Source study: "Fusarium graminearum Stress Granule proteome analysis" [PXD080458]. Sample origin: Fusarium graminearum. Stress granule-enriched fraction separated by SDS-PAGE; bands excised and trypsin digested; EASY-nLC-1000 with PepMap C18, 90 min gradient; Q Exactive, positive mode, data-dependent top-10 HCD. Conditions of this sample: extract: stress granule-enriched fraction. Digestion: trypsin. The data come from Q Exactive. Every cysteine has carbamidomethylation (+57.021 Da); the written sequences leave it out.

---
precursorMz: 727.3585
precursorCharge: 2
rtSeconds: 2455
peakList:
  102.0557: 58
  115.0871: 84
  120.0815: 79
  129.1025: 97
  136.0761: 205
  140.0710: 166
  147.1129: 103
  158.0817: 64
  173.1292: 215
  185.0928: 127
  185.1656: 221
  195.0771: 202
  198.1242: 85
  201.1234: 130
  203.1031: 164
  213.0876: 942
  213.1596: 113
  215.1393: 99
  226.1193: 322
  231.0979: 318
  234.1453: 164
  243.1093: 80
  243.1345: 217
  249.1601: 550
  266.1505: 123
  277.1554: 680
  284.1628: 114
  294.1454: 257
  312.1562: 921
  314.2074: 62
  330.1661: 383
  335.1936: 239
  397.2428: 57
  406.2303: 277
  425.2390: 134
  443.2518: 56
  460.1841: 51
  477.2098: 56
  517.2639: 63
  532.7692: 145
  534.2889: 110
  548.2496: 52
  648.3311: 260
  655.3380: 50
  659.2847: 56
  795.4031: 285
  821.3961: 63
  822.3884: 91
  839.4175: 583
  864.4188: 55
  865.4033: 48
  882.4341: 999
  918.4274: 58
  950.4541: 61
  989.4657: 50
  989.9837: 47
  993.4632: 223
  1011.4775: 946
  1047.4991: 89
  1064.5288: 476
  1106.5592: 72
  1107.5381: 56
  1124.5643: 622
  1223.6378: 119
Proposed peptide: ETVLESFNQATSK
Match probability: 99%
PTMs: none
Molecular formula: C62H100N16O24
Monoisotopic mass: 1452.7096 Da
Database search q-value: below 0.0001
From protein: Band 7 domain-containing protein (FUG_LOCUS89535, A0A2H3H408)
Residues: 387-399
Taxon: Gibberella zeae
Peaks accounted for:
- 102.0557: a1
- 120.0815: immonium F
- 129.1025: y1-H2O
- 147.1129: y1
- 173.1292: internal-TV-CO
- 185.1656: internal-VL-CO
- 201.1234: internal-TV
- 203.1031: a2
- 213.0876: b2-H2O
- 213.1596: internal-VL
- 215.1393: internal-LE-CO
- 231.0979: b2
- 234.1453: y2
- 243.1093: internal-NQ
- 243.1345: internal-LE
- 312.1562: b3-H2O
- 314.2074: internal-TVL
- 330.1661: b3
- 335.1936: y3
- 406.2303: y4
- 425.2390: b4-H2O
- 443.2518: b4
- 477.2098: internal-SFNQ
- 517.2639: y5-NH3
- 534.2889: y5
- 648.3311: y6
- 795.4031: y7
- 864.4188: y8-H2O
- 865.4033: y8-NH3
- 882.4341: y8
- 993.4632: y9-H2O
- 1011.4775: y9
- 1106.5592: y10-H2O
- 1107.5381: y10-NH3
- 1124.5643: y10
- 1223.6378: y11